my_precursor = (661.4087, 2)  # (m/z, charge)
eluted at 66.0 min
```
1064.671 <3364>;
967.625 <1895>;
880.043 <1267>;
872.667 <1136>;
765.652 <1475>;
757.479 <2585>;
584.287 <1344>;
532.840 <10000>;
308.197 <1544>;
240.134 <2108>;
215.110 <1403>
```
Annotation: 240.134 is b2-H2O | 308.197 is int. PPL | 532.840 is y9 2+ | 757.479 is y6 | 967.625 is y8 | 1064.671 is y9
Assignment: EKPPLPK[Lactyl]ILSK
Confidence: outside chance, 35%
Alternative assignments: n/a
Observed mass: 1320.803 Da

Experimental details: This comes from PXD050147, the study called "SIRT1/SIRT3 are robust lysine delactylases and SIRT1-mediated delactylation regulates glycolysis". The sample originates from Homo sapiens. Sample conditions: strain: HepG2; material: cells; health: hepatoblastoma; genotype: SIRT1 knockout; extract: lysine lactylation peptide enrichment (pan anti-Kla). The protease used was trypsin. Mass spectrometer Q Exactive HF, fragmentation HCD.